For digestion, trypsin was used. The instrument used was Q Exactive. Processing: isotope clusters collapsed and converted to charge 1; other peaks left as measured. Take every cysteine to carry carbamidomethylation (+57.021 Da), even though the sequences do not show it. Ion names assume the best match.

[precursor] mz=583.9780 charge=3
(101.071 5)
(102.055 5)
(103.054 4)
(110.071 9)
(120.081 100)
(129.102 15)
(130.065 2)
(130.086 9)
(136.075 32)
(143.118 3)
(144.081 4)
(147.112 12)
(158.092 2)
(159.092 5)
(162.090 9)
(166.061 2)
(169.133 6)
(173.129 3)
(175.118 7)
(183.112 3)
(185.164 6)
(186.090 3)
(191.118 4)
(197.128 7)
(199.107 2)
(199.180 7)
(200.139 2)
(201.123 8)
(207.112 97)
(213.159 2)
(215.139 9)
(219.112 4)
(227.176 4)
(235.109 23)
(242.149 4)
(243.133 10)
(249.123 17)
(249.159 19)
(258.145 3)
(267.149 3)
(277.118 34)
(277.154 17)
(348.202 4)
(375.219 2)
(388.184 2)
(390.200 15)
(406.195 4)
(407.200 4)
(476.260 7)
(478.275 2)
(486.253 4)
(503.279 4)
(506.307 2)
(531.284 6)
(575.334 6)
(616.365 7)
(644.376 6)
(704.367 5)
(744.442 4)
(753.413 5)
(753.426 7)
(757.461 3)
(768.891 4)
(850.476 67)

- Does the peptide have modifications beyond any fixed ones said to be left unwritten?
  Nope.

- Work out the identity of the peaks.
    147.112 y1 +K
  375.219 y3 +VE
  503.279 y4 +Q
  616.365 y5 +I
  753.426 y6 +H
  850.476 y7 +P
  235.109 b2 +SF
  129.102 y1-H2O
  130.086 y1-NH3
  258.145 y2-H2O
  486.253 y4-NH3
  207.112 a2
  215.139 int. EL-CO
  242.149 int. IQ
  243.133 int. EL
  249.123 int. FE-CO
  249.159 int. LY-CO
  277.118 int. FE
  277.154 int. LY
  348.202 int. IPH
  388.184 int. ELY-H2O
  390.200 int. FEL
  406.195 int. ELY
  476.260 int. PHIQ
  478.275 int. HIQV
  704.367 int. PHIQVE
  101.071 immonium Q
  102.055 immonium E
  110.071 immonium H
  120.081 immonium F
  136.075 immonium Y

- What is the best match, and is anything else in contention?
    SFFELYIPHIQVEK: almost certain

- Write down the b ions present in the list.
  b2.

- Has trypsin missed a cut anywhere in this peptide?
  There are none.

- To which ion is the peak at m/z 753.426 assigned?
  m/z: 753.426 | Ion: y6 | Description: the last 6 residues (HIQVEK), charge 1+

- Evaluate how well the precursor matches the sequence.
  Theoretical m/z = 583.9785, thus error = -0.9 ppm.